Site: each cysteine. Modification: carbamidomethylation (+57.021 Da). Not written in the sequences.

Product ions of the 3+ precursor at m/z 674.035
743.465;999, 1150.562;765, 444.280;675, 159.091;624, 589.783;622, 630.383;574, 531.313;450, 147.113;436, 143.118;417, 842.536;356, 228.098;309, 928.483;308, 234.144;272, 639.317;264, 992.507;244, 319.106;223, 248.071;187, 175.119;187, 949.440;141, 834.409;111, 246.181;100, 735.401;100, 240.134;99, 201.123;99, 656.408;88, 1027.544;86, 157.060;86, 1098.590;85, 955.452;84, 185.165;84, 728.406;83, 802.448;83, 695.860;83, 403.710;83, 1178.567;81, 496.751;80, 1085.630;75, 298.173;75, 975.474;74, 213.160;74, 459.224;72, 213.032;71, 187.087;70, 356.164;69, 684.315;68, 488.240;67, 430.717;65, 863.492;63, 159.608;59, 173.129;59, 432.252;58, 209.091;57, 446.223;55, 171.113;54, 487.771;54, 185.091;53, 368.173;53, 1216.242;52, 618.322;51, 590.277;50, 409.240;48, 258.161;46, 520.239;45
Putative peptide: GGPEKHEVTGWVLVSPLSK
P(correct): 99%
Mods: none
Theoretical neutral mass: 2019.0789 Da
Matched intensity: 64%
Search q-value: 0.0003
Source protein: Insulin-like growth factor-binding protein 7 (IGFBP7, Q16270)
Residues: 222-240
Neutral mass: 2019.083 Da
Stretches of unproven order: G1-E7, G10-W11, P16-L17
Matched peaks:
743.465;999 y7, 1150.562;765 a11, 444.280;675 y4, 159.091;624 immonium W, 589.783;622 b11++, 630.383;574 y6, 531.313;450 y5, 147.113;436 y1, 143.118;417 n/a, 842.536;356 y8, 228.098;309 n/a, 928.483;308 b18-H2O++, 234.144;272 y2, 639.317;264 b12++, 992.507;244 n/a, 319.106;223 n/a, 248.071;187 n/a, 175.119;187 n/a, 949.440;141 n/a, 834.409;111 b8, 246.181;100 n/a, 735.401;100 n/a, 240.134;99 n/a, 201.123;99 int(VT), 656.408;88 n/a, 1027.544;86 n/a, 157.060;86 n/a, 1098.590;85 n/a, 955.452;84 n/a, 185.165;84 int(VL-CO), 728.406;83 n/a, 802.448;83 n/a, 695.860;83 b13++, 403.710;83 n/a, 1178.567;81 b11, 496.751;80 n/a, 1085.630;75 y10, 298.173;75 n/a, 975.474;74 n/a, 213.160;74 int(VL), 459.224;72 b9-H2O++, 213.032;71 n/a, 187.087;70 n/a, 356.164;69 n/a, 684.315;68 n/a, 488.240;67 n/a, 430.717;65 n/a, 863.492;63 n/a, 159.608;59 n/a, 173.129;59 int(VT-CO), 432.252;58 n/a, 209.091;57 n/a, 446.223;55 n/a, 171.113;54 n/a, 487.771;54 n/a, 185.091;53 int(SP), 368.173;53 b7++, 1216.242;52 n/a, 618.322;51 n/a, 590.277;50 n/a, 409.240;48 n/a, 258.161;46 n/a, 520.239;45 n/a

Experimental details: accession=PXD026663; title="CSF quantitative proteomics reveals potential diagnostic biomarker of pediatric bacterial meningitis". Taxonomy: Homo sapiens. The proteins were cleaved with trypsin. Which instrument? Q Exactive. Where isotope peaks gave a fragment's charge, it was converted to its singly charged m/z.